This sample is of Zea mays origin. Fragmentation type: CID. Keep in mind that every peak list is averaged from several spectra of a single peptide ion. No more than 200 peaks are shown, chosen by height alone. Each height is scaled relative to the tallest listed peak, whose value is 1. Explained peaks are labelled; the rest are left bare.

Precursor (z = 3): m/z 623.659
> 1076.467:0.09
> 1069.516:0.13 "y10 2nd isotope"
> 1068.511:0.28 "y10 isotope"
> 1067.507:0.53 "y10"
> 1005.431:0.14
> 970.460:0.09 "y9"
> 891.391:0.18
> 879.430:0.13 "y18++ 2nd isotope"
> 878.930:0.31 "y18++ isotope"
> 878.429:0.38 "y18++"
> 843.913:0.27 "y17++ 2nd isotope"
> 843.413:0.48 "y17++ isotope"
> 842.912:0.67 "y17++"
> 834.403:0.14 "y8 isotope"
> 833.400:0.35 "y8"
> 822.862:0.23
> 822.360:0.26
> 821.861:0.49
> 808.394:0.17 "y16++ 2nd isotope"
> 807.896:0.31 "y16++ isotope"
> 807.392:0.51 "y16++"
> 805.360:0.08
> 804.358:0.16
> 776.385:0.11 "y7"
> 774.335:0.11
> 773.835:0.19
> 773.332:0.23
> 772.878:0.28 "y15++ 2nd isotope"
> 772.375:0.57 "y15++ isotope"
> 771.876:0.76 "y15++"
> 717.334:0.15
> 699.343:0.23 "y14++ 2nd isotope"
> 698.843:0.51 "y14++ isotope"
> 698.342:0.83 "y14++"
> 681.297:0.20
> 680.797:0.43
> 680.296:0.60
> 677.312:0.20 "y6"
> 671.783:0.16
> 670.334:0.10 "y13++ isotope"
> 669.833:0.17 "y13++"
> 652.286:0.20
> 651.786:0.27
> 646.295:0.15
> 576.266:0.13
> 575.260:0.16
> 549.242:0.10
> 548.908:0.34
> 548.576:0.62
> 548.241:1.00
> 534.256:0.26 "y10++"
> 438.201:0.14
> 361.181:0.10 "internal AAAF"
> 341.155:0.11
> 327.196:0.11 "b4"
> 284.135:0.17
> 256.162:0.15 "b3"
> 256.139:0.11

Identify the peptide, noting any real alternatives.
IAAAFGGTLPHGVTGTNER [very strong, 99%]

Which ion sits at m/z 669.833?
m/z 669.833 corresponds to y13++, i.e. the last 13 residues (GTLPHGVTGTNER), charge 2+.

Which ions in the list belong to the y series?
y6, y7, y8, y9, y10, y13, y14, y15, y16, y17 and y18.

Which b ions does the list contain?
b3 and b4.